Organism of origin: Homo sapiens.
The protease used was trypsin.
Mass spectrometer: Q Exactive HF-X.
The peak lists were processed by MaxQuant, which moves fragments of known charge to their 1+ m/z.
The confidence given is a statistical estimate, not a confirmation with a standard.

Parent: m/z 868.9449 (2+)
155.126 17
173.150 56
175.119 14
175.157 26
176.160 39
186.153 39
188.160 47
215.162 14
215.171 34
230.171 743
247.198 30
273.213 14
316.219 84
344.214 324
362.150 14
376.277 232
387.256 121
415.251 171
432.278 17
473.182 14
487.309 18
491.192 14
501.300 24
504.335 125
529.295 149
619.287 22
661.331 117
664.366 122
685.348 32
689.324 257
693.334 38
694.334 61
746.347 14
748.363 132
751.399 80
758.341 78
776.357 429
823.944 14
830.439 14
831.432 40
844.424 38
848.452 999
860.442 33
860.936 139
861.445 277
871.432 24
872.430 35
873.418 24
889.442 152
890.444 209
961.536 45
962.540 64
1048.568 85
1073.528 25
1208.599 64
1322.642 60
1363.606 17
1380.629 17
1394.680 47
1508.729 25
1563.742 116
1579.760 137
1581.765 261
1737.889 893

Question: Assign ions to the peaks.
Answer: y5 = 848.452; intact tag = 230.171; b5 = 776.357; b1 = 344.214; a6 = 861.445; b4 = 689.324; y1 = 376.277; b2 = 415.251; b6 = 889.442; b3 = 529.295; a5 = 748.363; y2 = 504.335; y3 = 664.366; a2 = 387.256; a4 = 661.331; y7 = 1048.568; a1 = 316.219; y4 = 751.399; b5-H2O = 758.341; y8 = 1208.599; y9 = 1322.642; y6 = 961.536; y5-NH3 = 831.432; b8 = 1073.528; a3 = 501.300; b6-H2O = 871.432; y2-NH3 = 487.309; internal PSC[Carbamidomethyl]Q = 473.182; y5-H2O = 830.439

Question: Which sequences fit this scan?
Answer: [TMT6plex]-NANC[Carbamidomethyl]SLPSC[Carbamidomethyl]QK[TMT6plex], probability 0.99

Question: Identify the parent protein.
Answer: Histone acetyltransferase p300 (EP300, Q09472), residues 1750 to 1760; the same sequence is also encoded elsewhere (other genes: 1).

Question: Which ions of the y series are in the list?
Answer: y1, y2, y3, y4, y5, y6, y7, y8 and y9.

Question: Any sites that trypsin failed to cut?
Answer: Missed cleavages: none.